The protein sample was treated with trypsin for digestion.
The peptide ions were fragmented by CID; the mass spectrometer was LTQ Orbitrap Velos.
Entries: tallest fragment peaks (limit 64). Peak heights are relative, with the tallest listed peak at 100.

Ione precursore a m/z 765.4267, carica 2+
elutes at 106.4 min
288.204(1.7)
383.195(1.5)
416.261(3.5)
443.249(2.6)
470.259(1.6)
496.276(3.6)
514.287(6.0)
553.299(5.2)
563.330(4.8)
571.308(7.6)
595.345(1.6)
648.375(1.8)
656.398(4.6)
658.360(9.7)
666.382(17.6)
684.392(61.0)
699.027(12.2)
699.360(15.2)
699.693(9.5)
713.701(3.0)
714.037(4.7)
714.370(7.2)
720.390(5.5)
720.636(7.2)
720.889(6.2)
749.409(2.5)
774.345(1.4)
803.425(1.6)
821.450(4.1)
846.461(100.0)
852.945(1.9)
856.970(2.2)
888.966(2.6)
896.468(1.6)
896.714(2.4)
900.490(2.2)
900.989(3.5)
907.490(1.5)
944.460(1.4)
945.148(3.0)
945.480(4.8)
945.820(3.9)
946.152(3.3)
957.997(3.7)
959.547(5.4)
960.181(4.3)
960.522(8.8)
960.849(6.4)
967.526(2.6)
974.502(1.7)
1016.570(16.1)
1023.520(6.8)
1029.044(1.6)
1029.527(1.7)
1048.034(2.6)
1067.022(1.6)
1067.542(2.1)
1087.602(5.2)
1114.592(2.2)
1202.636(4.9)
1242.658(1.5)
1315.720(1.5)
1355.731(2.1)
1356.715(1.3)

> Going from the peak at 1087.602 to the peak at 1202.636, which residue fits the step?
Taking the difference yields 115.034, in agreement with aspartate (D), residue mass 115.027.

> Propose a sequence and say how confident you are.
TLLDAGLPWFQLR
Certainty: 99%

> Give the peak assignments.
y2 (288.204), y3 (416.261), y4 (563.330), y5 (749.409), y6 (846.461), y7 (959.547), y8 (1016.570), y9 (1087.602), y10 (1202.636), y11 (1315.720), y11^2 (658.360), b4 (443.249), b5 (514.287), b6 (571.308), b7 (684.392), b9 (967.526), b10 (1114.592), b11 (1242.658), b12 (1355.731), b5-H2O (496.276), b6-H2O (553.299), b7-H2O (666.382), a7 (656.398)

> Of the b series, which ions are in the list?
b4, b5, b6, b7, b9, b10, b11 and b12.